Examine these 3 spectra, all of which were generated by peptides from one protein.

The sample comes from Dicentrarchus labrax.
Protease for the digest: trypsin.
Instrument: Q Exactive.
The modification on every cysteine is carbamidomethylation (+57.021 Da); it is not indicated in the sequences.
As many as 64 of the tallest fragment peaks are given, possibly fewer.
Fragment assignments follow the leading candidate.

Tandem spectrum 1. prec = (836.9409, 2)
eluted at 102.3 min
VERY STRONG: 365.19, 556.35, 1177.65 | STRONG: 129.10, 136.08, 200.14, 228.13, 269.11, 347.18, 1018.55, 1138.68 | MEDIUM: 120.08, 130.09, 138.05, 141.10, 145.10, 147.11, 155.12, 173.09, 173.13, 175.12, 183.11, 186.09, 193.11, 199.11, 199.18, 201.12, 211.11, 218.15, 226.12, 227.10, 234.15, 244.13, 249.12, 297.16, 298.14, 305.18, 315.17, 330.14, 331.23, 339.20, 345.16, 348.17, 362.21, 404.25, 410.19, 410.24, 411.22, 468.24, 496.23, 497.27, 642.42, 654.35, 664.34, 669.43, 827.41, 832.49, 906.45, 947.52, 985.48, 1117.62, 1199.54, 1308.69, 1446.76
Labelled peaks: 129.10 = y1-H2O, 130.09 = y1-NH3, 136.08 = immonium Y, 147.11 = y1, 173.13 = IS-CO internal, 183.11 = IS-H2O internal, 200.14 = a2, 201.12 = IS internal, 211.11 = b2-NH3, 228.13 = b2, 234.15 = y2, 269.11 = HM internal, 298.14 = PAE internal, 305.18 = y3, 347.18 = b3-H2O, 348.17 = b3-NH3, 365.19 = b3, 404.25 = y4, 411.22 = PAEI internal, 468.24 = a4, 496.23 = b4, 654.35 = y6, 906.45 = b8, 1177.65 = y11, 1308.69 = y12
ID: NLHMPAEIISYVASK [confident, 99%]

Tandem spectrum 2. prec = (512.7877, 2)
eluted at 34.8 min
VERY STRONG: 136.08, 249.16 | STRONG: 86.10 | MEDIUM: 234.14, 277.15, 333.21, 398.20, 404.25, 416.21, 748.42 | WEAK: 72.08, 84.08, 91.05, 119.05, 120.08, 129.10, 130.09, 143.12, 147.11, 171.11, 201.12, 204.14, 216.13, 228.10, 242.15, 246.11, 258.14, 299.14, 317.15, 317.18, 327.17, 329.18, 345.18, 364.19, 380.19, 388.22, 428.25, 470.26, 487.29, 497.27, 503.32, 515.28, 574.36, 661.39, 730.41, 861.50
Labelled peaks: 72.08 = immonium V, 84.08 = immonium K-NH3, 86.10 = immonium L/I, 129.10 = y1-H2O, 130.09 = y1-NH3, 136.08 = immonium Y, 143.12 = AV-CO internal, 147.11 = y1, 171.11 = AV internal, 201.12 = LS internal, 216.13 = y2-H2O, 228.10 = SSA-H2O internal, 234.14 = y2, 242.15 = AVA internal, 246.11 = SSA internal, 249.16 = a2, 258.14 = SAV internal, 277.15 = b2, 329.18 = SAVA internal, 333.21 = y3, 345.18 = SSAV internal, 364.19 = b3, 404.25 = y4, 503.32 = y5, 574.36 = y6, 661.39 = y7, 730.41 = y8-H2O, 748.42 = y8, 861.50 = y9
ID: YLSSAVAVSK [confident, 99%]

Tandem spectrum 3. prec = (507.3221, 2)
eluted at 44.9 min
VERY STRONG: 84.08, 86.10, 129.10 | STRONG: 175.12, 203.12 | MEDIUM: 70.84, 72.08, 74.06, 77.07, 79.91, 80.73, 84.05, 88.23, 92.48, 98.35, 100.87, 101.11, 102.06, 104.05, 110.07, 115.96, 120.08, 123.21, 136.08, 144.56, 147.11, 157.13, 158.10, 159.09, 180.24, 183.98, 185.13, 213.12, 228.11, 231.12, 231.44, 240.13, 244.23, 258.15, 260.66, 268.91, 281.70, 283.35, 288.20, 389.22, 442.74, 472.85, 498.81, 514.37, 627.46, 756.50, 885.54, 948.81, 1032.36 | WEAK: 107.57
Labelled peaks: 84.05 = immonium E-H2O, 84.08 = immonium K-NH3, 86.10 = immonium L/I, 101.11 = a1, 102.06 = immonium E, 175.12 = y1, 240.13 = b2-H2O, 258.15 = b2, 288.20 = y2, 498.81 = parent-NH3²⁺, 514.37 = y4, 627.46 = y5, 756.50 = y6, 885.54 = y7
ID: KEEILIIR [confident, 99%]

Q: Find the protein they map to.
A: Multifunctional protein CAD (cad, A0A8C4HKD8).